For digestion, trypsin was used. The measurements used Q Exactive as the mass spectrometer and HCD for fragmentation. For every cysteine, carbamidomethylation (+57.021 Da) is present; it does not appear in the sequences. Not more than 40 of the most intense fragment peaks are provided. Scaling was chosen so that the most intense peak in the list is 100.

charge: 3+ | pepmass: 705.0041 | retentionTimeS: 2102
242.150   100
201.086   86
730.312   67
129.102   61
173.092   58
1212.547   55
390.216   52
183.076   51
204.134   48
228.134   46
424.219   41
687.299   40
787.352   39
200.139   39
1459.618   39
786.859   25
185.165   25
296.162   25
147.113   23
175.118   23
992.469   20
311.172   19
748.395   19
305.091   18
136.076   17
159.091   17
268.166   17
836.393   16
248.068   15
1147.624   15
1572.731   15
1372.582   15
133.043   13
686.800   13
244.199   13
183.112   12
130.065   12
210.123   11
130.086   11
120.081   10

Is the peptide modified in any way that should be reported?
No, there is none to report.

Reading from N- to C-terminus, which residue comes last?
The residue is lysine (K).

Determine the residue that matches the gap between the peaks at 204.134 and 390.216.
The gap equals 186.082 and corresponds to tryptophan (W), which has a residue mass of 186.079.

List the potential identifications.
EAIQVISCGYEDKTEWGK
Match probability: 99%

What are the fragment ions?
y1-H2O (129.10); y1-NH3 (130.09); imm(C(cam)) (133.04); imm(Y) (136.08); y1 (147.11); imm(W) (159.09); a2 (173.09); b2-H2O (183.08); internal-QV-CO (200.14); b2 (201.09); y2 (204.13); internal-QV (228.13); internal-IQ (242.15); internal-SC (248.07); b3-H2O (296.16); internal-SCG (305.09); y3 (390.22); b4-H2O (424.22); y11 2+ (686.80); y12 2+ (730.31); y6 (748.40); y13 2+ (786.86); y14 2+ (836.39); y8 (992.47); y10 (1212.55); y11 (1372.58); y12 (1459.62); y13 (1572.73)

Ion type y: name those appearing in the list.
y1, y2, y3, y6, y8, y10, y11, y12, y13 and y14.

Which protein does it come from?
Cellulose synthase A catalytic subunit 5 [UDP-forming] (CESA5, Q8L778), residues 741 to 758; number of other genes with the same peptide: 8.

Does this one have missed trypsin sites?
1 missed: after K13.